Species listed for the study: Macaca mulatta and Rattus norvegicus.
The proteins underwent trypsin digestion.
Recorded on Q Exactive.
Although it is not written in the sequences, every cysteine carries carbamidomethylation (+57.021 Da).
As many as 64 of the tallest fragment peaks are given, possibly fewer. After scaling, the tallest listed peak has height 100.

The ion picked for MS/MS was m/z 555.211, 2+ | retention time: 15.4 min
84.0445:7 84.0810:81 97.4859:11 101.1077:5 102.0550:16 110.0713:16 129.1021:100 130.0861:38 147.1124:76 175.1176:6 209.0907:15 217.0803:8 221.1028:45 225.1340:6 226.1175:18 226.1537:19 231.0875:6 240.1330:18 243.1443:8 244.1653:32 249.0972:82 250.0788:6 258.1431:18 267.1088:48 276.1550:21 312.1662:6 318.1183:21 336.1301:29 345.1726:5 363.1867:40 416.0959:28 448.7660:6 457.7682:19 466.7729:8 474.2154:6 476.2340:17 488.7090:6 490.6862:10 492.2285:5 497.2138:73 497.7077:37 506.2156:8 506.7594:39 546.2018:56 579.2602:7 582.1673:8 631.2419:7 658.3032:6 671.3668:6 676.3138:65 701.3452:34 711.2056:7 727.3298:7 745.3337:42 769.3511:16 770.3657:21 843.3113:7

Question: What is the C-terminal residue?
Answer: Lysine (K).

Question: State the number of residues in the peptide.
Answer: It contains 9 residues.

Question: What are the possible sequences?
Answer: EHS[Phospho]PSESEK, firm

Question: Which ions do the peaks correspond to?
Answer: 84.0445 -> Imm-E-H2O | 84.0810 -> Imm-K-NH3 | 101.1077 -> Imm-K | 102.0550 -> a1 | 110.0713 -> Imm-H | 129.1021 -> y1-H2O | 130.0861 -> y1-NH3 | 147.1124 -> y1 | 217.0803 -> internal-SE | 249.0972 -> b2-H2O | 258.1431 -> y2-H2O | 267.1088 -> b2 | 276.1550 -> y2 | 336.1301 -> b3-H3PO4 | 345.1726 -> y3-H2O | 363.1867 -> y3 | 416.0959 -> b3-H2O | 474.2154 -> y4-H2O | 490.6862 -> y8++ | 492.2285 -> y4 | 546.2018 -> parent-H2O++ | 579.2602 -> y5 | 658.3032 -> y6-H2O | 676.3138 -> y6 | 745.3337 -> y7-H3PO4 | 843.3113 -> y7

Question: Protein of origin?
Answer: Transcriptional repressor NF-X1 (NFX1, I0FS09, Macaca mulatta), residues 148 to 156; it is shared, with other genes numbering 2.